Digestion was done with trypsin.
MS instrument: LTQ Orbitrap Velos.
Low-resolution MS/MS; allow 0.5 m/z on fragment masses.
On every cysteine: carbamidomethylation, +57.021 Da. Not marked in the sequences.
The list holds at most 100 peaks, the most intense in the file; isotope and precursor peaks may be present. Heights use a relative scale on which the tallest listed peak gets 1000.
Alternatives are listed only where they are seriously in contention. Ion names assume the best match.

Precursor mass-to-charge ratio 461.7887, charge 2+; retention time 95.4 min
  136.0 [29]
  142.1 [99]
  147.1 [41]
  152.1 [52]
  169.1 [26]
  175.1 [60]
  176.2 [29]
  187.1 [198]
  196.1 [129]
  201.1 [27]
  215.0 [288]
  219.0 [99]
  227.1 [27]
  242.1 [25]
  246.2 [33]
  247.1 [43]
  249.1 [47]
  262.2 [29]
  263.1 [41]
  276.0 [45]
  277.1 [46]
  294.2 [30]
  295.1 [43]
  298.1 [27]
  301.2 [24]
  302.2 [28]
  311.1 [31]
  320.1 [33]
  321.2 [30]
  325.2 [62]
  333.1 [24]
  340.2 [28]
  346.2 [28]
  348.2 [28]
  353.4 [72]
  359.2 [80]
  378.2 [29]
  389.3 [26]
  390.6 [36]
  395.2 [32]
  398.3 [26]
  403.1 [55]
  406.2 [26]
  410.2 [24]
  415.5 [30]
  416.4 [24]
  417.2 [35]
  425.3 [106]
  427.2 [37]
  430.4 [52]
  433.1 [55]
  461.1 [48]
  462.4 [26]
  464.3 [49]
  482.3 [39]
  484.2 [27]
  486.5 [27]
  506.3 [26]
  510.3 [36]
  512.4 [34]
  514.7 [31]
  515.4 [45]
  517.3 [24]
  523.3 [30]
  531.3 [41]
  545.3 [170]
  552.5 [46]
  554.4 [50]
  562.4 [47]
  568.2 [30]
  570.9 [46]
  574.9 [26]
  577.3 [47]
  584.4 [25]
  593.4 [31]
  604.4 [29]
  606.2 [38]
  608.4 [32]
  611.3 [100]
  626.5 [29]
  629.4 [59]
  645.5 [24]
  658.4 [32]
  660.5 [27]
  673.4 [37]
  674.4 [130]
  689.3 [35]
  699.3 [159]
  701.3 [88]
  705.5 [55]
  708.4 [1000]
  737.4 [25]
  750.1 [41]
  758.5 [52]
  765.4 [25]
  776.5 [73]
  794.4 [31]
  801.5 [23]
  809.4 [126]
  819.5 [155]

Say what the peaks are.
| m/z | ion |
|---|---|
| 147.1 | y1 +K |
| 246.2 | y2 +V |
| 359.2 | y3 +L |
| 545.3 | y5 +SV |
| 708.4 | y6 +Y |
| 809.4 | y7 +T |
| 215.0 | b2 +LT |
| 378.2 | b3 +Y |
| 776.5 | b7 |
| 187.1 | a2 |
| 136.0 | immonium Y |

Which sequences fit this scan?
  LTYSVLVK	99%